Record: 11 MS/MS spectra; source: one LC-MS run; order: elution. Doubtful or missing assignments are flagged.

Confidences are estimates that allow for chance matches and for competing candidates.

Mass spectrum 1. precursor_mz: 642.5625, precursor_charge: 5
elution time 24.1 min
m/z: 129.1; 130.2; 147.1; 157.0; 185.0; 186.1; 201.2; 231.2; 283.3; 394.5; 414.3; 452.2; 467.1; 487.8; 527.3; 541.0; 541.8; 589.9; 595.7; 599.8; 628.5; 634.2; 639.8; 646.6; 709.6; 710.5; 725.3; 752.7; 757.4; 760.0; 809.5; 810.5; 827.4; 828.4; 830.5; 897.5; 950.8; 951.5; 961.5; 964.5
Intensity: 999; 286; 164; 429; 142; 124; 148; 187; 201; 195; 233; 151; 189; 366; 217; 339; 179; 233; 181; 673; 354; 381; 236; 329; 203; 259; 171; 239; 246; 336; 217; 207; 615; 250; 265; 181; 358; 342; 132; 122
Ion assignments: -
Proposed peptide: no peptide assigned

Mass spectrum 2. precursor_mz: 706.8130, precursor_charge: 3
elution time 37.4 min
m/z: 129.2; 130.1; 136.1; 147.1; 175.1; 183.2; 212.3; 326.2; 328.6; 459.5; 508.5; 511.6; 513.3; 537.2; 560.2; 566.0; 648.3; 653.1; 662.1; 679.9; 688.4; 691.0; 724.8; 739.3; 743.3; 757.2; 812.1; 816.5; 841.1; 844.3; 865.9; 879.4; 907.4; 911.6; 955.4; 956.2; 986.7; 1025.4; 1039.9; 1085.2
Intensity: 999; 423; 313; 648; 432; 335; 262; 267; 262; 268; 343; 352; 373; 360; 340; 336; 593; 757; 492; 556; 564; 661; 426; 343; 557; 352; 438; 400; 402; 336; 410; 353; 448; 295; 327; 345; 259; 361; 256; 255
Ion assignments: -
Proposed peptide: unknown

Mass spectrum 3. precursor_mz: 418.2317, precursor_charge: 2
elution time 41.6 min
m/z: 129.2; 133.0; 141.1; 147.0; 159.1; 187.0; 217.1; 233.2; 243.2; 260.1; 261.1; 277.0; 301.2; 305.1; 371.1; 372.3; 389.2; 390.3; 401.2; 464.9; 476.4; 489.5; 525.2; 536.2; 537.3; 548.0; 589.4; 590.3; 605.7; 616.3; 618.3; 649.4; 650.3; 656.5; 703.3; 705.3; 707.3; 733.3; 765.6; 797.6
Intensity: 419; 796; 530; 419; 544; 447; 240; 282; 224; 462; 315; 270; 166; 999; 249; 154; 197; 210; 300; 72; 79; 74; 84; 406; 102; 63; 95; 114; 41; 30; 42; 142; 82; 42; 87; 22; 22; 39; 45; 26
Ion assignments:
147.0	y1 +K
260.1	y2 +L
389.2	y3 +E
536.2	y4 +F
649.4	y5 +I
187.0	b2 +GE
243.2	y2-17
371.1	y3-18
159.1	a2
537.3	y4 13C
Proposed peptide: GEIFELK
Chance of being right: 90%
Calculated mass: 834.4487 Da; Bonds covered: 5 of 6

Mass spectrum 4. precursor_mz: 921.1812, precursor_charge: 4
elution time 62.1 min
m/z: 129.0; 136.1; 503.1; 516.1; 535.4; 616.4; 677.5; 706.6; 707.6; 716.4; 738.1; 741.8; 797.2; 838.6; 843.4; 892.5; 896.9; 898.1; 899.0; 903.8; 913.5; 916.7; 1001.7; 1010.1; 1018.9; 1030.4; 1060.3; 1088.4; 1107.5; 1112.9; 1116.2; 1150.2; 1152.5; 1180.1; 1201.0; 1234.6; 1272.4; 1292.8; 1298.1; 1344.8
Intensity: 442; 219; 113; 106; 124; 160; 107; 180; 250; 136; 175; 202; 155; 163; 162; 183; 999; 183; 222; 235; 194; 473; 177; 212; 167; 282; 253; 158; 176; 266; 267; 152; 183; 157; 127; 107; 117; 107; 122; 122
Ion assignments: -
Proposed peptide: no confident match

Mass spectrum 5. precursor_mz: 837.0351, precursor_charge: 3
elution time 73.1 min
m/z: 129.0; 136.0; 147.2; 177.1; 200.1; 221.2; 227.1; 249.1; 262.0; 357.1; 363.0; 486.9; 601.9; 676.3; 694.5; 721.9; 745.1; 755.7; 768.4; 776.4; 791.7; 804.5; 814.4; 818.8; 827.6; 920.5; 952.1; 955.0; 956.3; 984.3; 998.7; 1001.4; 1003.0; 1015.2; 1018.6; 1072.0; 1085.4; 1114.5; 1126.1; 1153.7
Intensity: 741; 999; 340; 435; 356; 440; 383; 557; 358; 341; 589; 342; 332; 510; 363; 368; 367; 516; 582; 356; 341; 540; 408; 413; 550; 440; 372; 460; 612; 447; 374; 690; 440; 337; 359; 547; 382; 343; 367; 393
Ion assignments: -
Proposed peptide: no reliable match

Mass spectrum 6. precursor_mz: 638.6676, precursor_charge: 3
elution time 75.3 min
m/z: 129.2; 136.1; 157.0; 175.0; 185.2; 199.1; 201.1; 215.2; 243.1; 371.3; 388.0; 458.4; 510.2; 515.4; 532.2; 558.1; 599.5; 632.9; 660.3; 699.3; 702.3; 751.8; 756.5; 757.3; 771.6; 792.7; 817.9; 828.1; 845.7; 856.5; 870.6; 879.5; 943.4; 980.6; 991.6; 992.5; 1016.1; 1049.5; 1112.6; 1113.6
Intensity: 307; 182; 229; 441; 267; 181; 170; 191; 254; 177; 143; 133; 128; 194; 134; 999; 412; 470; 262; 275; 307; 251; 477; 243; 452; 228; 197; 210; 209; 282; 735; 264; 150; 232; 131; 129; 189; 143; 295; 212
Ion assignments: -
Proposed peptide: not identified

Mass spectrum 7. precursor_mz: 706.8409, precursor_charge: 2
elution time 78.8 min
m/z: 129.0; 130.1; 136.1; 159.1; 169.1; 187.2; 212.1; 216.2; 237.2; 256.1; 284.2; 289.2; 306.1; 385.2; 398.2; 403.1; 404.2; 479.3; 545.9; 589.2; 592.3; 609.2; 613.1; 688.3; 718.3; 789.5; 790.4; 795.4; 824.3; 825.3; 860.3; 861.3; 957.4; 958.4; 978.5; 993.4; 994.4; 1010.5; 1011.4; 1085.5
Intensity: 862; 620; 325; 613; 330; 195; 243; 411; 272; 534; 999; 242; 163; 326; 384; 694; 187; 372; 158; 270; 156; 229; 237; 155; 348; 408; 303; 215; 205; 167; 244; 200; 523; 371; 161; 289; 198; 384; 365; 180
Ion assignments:
306.1	y2 +WT
403.1	y3 +P
589.2	y4 +W
216.2	b2 +SK
824.3	b7
1010.5	b8 +W
993.4	b8-17
159.1	imm W
404.2	y3 13C
994.4	b8-17 13C
Proposed peptide: SKPNPWNWPWT
Chance of being right: 85%
Other contenders: something else (confidence 15%)
Calculated mass: 1411.6673 Da; Bonds covered: 4 of 10

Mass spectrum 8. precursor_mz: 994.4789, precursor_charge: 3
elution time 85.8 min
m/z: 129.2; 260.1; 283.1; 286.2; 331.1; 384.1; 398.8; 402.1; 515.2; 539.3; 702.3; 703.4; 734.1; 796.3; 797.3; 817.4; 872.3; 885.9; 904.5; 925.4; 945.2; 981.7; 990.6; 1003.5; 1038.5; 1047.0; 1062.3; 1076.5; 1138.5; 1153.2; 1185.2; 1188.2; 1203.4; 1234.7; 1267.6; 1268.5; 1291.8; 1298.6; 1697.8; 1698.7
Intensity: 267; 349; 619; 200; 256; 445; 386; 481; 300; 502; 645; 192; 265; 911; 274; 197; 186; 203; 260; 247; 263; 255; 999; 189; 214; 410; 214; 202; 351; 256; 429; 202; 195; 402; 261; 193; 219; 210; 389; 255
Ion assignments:
539.3	y5
702.3	y6 +Y
1047.0	y19^2
260.1	b3 +SGD
331.1	b4 +A
402.1	b5 +A
515.2	b6 +I
1076.5	b21^2
384.1	b5-18
872.3	b9-18
703.4	y6 13C
Proposed peptide: SGDAAIVEM[Oxidation]VPGKPMCVESFSQYPPLGR
Chance of being right: 80%
Other contenders: SGDAAIVEMVPGKPM[Oxidation]CVESFSQYPPLGR (confidence 10%)
These differ only in where the modification sits.

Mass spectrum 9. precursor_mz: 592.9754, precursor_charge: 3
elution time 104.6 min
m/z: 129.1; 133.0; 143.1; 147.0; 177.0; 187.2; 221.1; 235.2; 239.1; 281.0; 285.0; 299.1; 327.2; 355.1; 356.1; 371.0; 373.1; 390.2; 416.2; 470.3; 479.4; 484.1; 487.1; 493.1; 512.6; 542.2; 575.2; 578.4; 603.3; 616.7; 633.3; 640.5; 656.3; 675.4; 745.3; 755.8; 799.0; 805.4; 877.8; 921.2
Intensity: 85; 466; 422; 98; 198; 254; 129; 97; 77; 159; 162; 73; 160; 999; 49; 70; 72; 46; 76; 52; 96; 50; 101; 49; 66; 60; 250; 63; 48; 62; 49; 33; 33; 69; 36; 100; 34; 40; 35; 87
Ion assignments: -
Proposed peptide: unidentified

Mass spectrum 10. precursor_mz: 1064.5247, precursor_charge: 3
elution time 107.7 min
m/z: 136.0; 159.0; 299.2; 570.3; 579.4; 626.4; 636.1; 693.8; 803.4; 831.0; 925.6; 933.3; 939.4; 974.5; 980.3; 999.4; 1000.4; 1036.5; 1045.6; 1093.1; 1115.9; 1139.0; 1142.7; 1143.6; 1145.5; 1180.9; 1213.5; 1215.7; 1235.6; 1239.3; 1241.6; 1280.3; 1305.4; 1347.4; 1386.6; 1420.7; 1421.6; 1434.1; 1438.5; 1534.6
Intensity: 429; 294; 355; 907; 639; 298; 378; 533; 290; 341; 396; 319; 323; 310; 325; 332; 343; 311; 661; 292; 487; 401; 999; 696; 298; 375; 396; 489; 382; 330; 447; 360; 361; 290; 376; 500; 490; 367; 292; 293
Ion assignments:
803.4	y7
1045.6	y9 +EI
1142.7	y10 +P
1420.7	y12 +DY
626.4	b5
579.4	b10^2
636.1	b11^2 +L
1139.0	b19^2
136.0	imm Y
1143.6	y10 13C
1421.6	y12 13C
Proposed peptide: QRDPEMGQQSLLFQIDYPEIAESIMPR
Chance of being right: 90%
Calculated mass: 3190.5427 Da; Bonds covered: 8 of 26

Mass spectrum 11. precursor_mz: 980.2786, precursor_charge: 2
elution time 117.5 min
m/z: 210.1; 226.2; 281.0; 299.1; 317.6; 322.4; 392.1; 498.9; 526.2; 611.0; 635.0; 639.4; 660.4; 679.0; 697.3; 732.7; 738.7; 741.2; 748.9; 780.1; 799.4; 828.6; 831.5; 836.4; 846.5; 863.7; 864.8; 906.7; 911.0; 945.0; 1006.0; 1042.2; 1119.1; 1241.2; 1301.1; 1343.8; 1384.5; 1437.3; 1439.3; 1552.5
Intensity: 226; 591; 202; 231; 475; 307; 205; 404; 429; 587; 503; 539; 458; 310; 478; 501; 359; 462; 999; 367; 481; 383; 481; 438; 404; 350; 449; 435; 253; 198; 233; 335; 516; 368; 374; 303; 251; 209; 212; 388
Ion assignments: -
Proposed peptide: none found

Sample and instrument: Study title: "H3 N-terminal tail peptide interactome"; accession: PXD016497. Material from Xenopus laevis was analysed. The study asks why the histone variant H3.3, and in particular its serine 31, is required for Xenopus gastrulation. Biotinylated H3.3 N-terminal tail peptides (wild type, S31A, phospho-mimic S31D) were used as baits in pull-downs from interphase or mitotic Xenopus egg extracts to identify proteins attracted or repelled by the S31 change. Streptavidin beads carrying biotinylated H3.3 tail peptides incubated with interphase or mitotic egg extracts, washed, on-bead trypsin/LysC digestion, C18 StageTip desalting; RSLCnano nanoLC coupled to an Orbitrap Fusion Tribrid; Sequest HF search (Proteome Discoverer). Conditions of this sample: material: egg extract; extract: biotinylated H3.3 N-terminal tail peptide pull-down, streptavidin beads. Peptides were produced with trypsin as the protease. Peptides were fragmented with HCD. Fragment tolerance: 0.5 m/z.